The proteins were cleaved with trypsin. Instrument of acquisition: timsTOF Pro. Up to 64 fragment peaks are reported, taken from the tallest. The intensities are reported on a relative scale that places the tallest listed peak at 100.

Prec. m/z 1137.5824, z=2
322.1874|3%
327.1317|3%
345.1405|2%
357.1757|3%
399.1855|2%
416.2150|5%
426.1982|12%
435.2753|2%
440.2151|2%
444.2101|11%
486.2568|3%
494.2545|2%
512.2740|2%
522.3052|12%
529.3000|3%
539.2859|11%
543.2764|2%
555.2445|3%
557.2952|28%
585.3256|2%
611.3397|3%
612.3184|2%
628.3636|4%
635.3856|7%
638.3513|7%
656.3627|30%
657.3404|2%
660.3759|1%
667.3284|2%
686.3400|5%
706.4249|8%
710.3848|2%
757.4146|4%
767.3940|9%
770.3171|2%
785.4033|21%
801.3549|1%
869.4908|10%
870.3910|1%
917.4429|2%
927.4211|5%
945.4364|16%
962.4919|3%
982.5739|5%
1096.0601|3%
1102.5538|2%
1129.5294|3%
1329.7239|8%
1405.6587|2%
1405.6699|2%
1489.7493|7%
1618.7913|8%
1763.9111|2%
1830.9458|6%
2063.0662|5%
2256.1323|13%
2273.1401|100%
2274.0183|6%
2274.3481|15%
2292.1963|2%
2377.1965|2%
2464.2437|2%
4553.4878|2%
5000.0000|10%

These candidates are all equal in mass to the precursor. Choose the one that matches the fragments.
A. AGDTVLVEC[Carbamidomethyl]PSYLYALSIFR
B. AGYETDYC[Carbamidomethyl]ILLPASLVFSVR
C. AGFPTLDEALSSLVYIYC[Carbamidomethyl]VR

Candidate A, AGDTVLVEC[Carbamidomethyl]PSYLYALSIFR.

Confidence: high, 99%
Assigned peaks: 656.3627 (b7), 557.2952 (b6), 785.4033 (b8), 945.4364 (b9), 426.1982 (b5-H2O), 522.3052 (y4), 539.2859 (b6-H2O), 444.2101 (b5), 869.4908 (y7), 767.3940 (b8-H2O), 706.4249 (y6), 1618.7913 (y13), 1329.7239 (y11), 638.3513 (b7-H2O), 1489.7493 (y12), 635.3856 (y5), 1830.9458 (y15), 927.4211 (b9-H2O), 982.5739 (y8), 416.2150 (a5), 757.4146 (a8), 628.3636 (a7), 322.1874 (y2), 327.1317 (b4-H2O), 529.3000 (a6), 1129.5294 (b11), 345.1405 (b4), 917.4429 (a9), 435.2753 (y3), 1405.6699 (b13)